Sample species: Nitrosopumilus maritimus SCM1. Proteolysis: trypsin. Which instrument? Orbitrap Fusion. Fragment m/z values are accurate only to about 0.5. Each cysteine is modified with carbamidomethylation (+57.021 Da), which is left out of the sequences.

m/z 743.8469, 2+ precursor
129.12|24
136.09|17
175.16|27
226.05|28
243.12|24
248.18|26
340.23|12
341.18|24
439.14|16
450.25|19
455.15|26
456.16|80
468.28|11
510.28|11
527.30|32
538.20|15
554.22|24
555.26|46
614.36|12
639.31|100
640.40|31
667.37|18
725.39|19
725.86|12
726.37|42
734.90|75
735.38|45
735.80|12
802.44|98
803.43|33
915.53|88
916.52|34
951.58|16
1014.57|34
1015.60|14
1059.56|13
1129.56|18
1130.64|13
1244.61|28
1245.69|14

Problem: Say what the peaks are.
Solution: y2 (248.18); y4 (468.28); y6 (639.31); y7 (802.44); y8 (915.53); y9 (1014.57); y10 (1129.56); y11 (1244.61); b2 (243.12); y1-18 (129.12); y4-18 (450.25); b2-17 (226.05); b3-18 (340.23); b3-17 (341.18); b4-18 (455.15); b4-17 (456.16); b5-18 (554.22); b5-17 (555.26); b6-18 (667.37); precursor-18^2 (734.90); imm(Y) (136.09); y6+i (640.40); y7+i (803.43); y8+i (916.52); y9+i (1015.60); y10+i (1130.64); y11+i (1245.69)

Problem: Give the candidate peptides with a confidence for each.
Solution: QNDDVLYGNGYTK
How sure: 99%

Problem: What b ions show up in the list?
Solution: b2.

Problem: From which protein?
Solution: Peptidase S8 and S53 subtilisin kexin sedolisin (Nmar_1545, A9A4Y7), residues 1041 to 1053.

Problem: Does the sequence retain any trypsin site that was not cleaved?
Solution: No missed cleavages.